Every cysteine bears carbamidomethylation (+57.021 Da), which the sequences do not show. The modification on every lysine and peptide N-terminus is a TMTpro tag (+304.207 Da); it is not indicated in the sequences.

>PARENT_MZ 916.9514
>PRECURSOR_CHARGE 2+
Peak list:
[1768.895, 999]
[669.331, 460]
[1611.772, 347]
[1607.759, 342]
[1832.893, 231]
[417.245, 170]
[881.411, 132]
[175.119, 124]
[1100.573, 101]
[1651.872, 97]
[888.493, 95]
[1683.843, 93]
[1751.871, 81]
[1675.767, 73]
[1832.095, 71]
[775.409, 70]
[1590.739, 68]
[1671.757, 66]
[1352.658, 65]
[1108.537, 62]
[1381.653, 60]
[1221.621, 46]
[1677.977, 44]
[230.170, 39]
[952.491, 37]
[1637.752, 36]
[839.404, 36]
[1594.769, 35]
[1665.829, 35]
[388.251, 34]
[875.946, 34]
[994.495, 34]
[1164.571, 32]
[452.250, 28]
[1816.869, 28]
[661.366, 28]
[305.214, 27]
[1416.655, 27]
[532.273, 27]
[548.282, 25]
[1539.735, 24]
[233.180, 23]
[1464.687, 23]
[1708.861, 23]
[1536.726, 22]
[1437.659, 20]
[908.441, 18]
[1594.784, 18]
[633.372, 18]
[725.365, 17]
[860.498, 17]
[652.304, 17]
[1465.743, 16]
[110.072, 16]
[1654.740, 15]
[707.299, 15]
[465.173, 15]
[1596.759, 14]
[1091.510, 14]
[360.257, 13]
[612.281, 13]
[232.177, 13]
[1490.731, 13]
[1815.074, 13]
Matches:
- M[+15.9949]CINLPDHDLER, 99%
Monoisotopic mass: 1831.8881 Da
Organism: Python bivittatus
Measured neutral mass: 1831.888 Da
Order not fixed by the main ion series: P6-D7, L10-E11
Fragment annotation: y1 at 175.119, y3 at 417.245, y4 at 532.273, y5 at 669.331, y7 at 881.411, y8 at 994.495, y9 at 1108.537, y10 at 1221.621, y11 at 1381.653, b1 at 452.250, b2 at 612.281, b3 at 725.365, b4 at 839.404, b5 at 952.491, b7 at 1164.571, b9 at 1416.655, y5-NH3 at 652.304, y9-NH3 at 1091.510, b2-CH4SO at 548.282, b3-CH4SO at 661.366, b4-CH4SO at 775.409, b5-CH4SO at 888.493, b7-CH4SO at 1100.573, b9-CH4SO at 1352.658, b10-CH4SO at 1465.743, b11-CH4SO at 1594.784, p-NH3++ at 908.441, p at 1832.893, int PDHD at 465.173, int PDHDLE at 707.299, immonium H at 110.072, tag ion at 305.214

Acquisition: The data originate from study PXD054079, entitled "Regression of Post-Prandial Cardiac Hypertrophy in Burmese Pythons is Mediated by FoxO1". Sample organism: Python bivittatus. Conditions of this sample: material: heart ventricle tissue; mixed: pooled feeding timepoints (TMT multiplex). Digestion protease: trypsin. Spectra were acquired on Q Exactive HF-X. Charge deconvolution was applied to those fragments whose charge was readable.